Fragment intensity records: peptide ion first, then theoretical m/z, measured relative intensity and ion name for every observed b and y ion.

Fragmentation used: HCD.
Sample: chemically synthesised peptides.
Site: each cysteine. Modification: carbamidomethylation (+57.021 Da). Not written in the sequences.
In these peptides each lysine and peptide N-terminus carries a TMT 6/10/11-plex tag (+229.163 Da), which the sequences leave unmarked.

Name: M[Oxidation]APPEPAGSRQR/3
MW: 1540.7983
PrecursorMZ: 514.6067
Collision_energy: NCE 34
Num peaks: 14
175.119 4 y1
273.659 2 y4^2+
303.178 1 y2
377.206 6 b1
386.215 100 y7^2+
448.243 13 b2
499.262 2 y9^2+
545.295 2 b3
547.789 8 y10^2+
583.307 7 y11^2+
603.332 2 y5
674.369 1 y6
684.351 1 b11^2+
771.391 13 b5

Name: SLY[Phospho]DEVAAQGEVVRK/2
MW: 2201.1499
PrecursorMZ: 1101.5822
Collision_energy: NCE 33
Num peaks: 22
317.202 35 b1
376.276 88 y1
430.286 37 b2
532.377 18 y2
593.859 9 y9^2+
631.445 12 y3
673.316 13 b3
707.914 22 y11^2+
730.514 19 y4
788.343 100 b4
913.948 27 b14^2+
916.578 29 y6
917.385 40 b5
1016.454 51 b6
1087.491 40 b7
1115.673 39 y8
1158.528 27 b8
1186.711 48 y9
1285.779 21 y10
1286.587 15 b9
1414.822 62 y11
1472.651 7 b11

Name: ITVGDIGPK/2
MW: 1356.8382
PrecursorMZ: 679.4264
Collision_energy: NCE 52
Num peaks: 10
343.254 100 b1
376.276 37 y1
444.302 63 b2
473.328 39 y2
530.350 37 y3
543.370 8 b3
600.392 9 b4
643.434 21 y4
715.419 46 b5
815.482 2 y6

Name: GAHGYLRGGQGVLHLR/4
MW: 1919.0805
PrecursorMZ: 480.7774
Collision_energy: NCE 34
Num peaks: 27
175.119 97 y1
213.135 33 y3^2+
248.147 36 b3^2+
269.677 10 y4^2+
276.658 20 b4^2+
287.192 19 b1
288.203 38 y2
358.190 5 b5^2+
358.229 62 b2
409.558 12 b10^3+
425.262 60 y3
428.565 14 b11^3+
492.782 8 b7^2+
495.288 13 b3
521.627 6 y14^3+
538.346 62 y4
549.804 13 b9^2+
603.365 11 y11^2+
613.833 16 b10^2+
642.344 100 b11^2+
684.897 14 y12^2+
691.878 30 b12^2+
694.436 11 y6
713.407 39 y13^2+
715.372 7 b5
748.420 7 b13^2+
936.537 8 y9

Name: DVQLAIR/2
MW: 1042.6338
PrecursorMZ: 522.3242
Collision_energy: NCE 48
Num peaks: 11
175.119 65 y1
288.203 5 y2
345.197 45 b1
359.240 5 y3
444.266 43 b2
472.324 6 y4
572.324 100 b3
600.383 3 y5
685.408 31 b4
699.451 34 y6
756.445 10 b5

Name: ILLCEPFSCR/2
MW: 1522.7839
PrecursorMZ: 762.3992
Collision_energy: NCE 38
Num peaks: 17
175.119 38 y1
335.150 9 y2
343.254 100 b1
422.182 10 y3
456.338 73 b2
569.250 4 y4
569.422 41 b3
666.303 95 y5
729.453 28 b4
795.345 9 y6
858.496 54 b5
955.376 24 y7
955.548 3 b6
1068.460 29 y8
1102.617 6 b7
1181.544 42 y9
1189.649 2 b8

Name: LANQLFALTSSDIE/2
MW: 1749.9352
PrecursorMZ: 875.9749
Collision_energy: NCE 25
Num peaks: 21
148.060 5 y1
261.145 40 y2
343.254 5 b1
376.171 5 y3
414.291 5 b2
463.203 10 y4
528.334 3 b3
550.235 15 y5
651.283 27 y6
656.393 16 b4
764.367 10 y7
769.477 48 b5
835.404 10 y8
916.545 66 b6
982.473 3 y9
987.582 90 b7
1100.667 100 b8
1201.714 31 b9
1288.746 5 b10
1375.778 3 b11
1490.805 19 b12

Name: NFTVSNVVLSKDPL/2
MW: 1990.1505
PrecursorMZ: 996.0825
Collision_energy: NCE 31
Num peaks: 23
229.155 1 y2
344.213 6 b1
491.282 7 b2
592.329 9 b3
691.398 8 b4
701.440 3 y4
778.430 3 b5
788.472 7 y5
824.480 9 y13^2+
882.009 100 b12^2+
892.473 5 b6
901.556 7 y6
930.535 2 b13^2+
991.541 7 b7
1000.624 6 y7
1090.609 5 b8
1099.692 2 y8
1203.693 4 b9
1213.735 2 y9
1290.725 1 b10
1300.767 6 y10
1399.836 2 y11
1500.883 2 y12

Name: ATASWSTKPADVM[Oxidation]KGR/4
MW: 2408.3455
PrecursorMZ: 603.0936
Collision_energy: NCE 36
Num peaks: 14
175.119 11 y1
295.203 4 y3^2+
301.207 7 b1
402.255 7 b2
418.255 70 y5^2+
473.292 7 b3
559.813 7 y8^2+
560.324 22 b4
646.374 30 b8^2+
730.419 78 b10^2+
745.752 7 b15^3+
746.403 11 b5
787.933 100 b11^2+
833.435 4 b6

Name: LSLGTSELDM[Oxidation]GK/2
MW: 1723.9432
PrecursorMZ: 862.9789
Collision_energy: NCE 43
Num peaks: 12
343.254 88 b1
376.276 55 y1
430.286 100 b2
433.297 62 y2
543.370 35 b3
580.333 7 y3
600.392 35 b4
701.440 29 b5
788.472 18 b6
917.514 39 b7
1030.598 13 b8
1145.625 26 b9

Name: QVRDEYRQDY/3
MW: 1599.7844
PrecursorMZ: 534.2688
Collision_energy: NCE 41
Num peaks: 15
182.081 36 y1
297.108 11 y2
307.203 18 b3^2+
358.229 100 b1
364.716 60 b4^2+
429.238 84 b5^2+
457.297 49 b2
510.769 51 b6^2+
581.268 38 y4
588.820 28 b7^2+
622.289 10 y9^2+
744.331 45 y5
873.374 29 y6
988.401 29 y7
1020.531 10 b6